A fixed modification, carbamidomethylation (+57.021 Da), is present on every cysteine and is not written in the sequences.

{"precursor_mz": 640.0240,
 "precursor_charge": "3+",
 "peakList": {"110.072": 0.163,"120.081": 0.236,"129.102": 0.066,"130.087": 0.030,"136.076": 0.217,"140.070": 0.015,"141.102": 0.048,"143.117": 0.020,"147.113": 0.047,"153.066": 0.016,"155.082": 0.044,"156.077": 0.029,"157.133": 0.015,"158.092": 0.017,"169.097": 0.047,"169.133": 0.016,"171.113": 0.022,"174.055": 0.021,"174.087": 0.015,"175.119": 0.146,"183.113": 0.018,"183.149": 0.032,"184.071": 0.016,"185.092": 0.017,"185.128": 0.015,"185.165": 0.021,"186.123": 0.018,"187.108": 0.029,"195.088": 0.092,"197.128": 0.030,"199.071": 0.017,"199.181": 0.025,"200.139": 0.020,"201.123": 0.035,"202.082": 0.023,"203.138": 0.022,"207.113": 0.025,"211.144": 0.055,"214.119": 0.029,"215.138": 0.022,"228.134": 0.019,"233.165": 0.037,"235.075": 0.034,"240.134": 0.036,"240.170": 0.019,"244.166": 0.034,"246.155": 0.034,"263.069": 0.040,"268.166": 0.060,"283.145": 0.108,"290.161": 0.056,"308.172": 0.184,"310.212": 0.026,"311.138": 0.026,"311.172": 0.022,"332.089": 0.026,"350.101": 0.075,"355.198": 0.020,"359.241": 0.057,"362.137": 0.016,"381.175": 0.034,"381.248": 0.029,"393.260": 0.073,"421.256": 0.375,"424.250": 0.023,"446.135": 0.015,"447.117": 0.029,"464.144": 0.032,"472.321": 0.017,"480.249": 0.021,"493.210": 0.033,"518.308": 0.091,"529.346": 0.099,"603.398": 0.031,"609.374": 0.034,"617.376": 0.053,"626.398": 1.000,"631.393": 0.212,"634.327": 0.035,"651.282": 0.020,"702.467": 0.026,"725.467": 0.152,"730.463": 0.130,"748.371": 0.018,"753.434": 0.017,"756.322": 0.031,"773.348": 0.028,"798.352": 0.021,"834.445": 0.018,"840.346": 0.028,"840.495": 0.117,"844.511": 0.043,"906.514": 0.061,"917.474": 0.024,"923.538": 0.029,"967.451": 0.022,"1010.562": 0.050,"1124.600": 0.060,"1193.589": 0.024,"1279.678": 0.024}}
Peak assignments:
- y1, 175.12
- y2, 246.16
- y3, 359.24
- y4, 472.32
- y5, 529.35
- y6, 626.40
- y7, 725.47
- y8, 840.50
- b2, 195.09
- b3, 308.17
- b4, 421.26
- b5, 518.31
- b6, 631.39
- b7, 730.46
- b8, 844.51
- b11, 1193.59
- y1-NH3, 158.09
- y6-NH3, 609.37
- y10-CH4SO, 1010.56
- y11-CH4SO, 1124.60
- b3-H2O, 290.16
- a4, 393.26
- a6, 603.40
- a7, 702.47
- internal GL-CO, 143.12
- internal PG, 155.08
- internal LA-CO, 157.13
- internal VP-CO, 169.13
- internal GL, 171.11
- internal NS-CO, 174.09
- internal IP-CO, 183.15
- internal NS-H2O, 184.07
- internal LA, 185.13
- internal VN-CO, 186.12
- internal VP, 197.13
- internal NS, 202.08
- internal IP, 211.14
- internal VN, 214.12
- internal SM[Oxidation], 235.08
- internal M[Oxidation]D, 263.07
- internal PGI, 268.17
- internal PLV, 310.21
- internal SM[Oxidation]D-H2O, 332.09
- internal SM[Oxidation]D, 350.10
- internal M[Oxidation]DV, 362.14
- internal GLIP, 381.25
- internal NSM[Oxidation]D, 464.14
- immonium H, 110.07
Peptide: HGLIPLVNSM[Oxidation]DVPGILAR
P(correct): 0.99
Next best: nothing close
Mods: oxidation on M10 | Formula: C85H144N24O24S | Calculated monoisotopic mass: 1917.0506 Da | Matched intensity: 67% | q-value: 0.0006 | Order taken from the database: H1-G2, S9-M10

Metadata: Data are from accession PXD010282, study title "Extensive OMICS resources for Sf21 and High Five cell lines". Species in the dataset: Spodoptera frugiperda and Trichoplusia ni. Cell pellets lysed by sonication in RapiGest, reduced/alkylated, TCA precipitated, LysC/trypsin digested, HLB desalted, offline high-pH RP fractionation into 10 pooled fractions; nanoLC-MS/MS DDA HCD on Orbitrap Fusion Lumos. Experimental condition: strain: Sf21; material: cells; extract: tryptic peptides, high pH reversed-phase prefractionated; method: MaxQuant Andromeda peak list, HCD FTMS. Proteins were subjected to digestion with trypsin. Multiply charged fragments may be listed at their singly charged m/z, since the data were charge-deconvoluted.